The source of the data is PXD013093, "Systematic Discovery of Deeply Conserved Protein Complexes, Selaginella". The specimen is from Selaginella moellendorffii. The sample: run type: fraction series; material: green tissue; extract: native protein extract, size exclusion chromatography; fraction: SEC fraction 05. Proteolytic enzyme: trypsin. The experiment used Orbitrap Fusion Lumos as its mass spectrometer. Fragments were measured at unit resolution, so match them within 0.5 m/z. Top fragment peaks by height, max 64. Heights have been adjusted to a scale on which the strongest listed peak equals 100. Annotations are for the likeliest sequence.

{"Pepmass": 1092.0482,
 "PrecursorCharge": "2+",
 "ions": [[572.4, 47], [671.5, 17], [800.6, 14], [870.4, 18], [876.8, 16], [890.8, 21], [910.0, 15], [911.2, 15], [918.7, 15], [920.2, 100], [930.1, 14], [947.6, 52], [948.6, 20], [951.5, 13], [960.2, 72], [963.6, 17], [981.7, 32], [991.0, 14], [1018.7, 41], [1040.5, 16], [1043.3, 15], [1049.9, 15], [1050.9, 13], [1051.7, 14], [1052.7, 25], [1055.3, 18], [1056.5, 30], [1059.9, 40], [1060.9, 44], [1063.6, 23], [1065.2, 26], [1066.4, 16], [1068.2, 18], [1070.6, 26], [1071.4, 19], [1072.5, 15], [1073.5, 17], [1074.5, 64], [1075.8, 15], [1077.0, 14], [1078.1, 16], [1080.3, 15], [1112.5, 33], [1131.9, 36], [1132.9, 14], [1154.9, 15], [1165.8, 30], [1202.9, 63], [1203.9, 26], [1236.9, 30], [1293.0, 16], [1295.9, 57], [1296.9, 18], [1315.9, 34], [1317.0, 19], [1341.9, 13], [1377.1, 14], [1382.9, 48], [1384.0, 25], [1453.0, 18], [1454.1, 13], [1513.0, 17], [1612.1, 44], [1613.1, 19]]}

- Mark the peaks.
    572.4 y5
  671.5 y6
  800.6 y7
  947.6 y8
  1018.7 y9
  1131.9 y10
  1202.9 y11
  1315.9 y12
  1453.0 y13
  876.8 y16 2+
  920.2 y17 2+
  1063.6 y20 2+
  981.7 b10
  1052.7 b11
  1165.8 b12
  1236.9 b13
  1513.0 b15
  1612.1 b16
  963.6 b10-H2O
  948.6 y8 isotope
  1132.9 y10 isotope
  1203.9 y11 isotope
  1317.0 y12 isotope
  1454.1 y13 isotope
  1613.1 b16 isotope

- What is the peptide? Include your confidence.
  #1 GTADSPTTHIALAFEVPGGWR (confident)

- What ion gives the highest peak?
  It is y17 2+ at m/z 920.2: the last 17 residues (SPTTHIALAFEVPGGWR), charge 2+.

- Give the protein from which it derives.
  Alpha-MPP (SELMODRAFT_183257, D8SW59), residues 301 to 321; number of other genes with the same peptide: 1.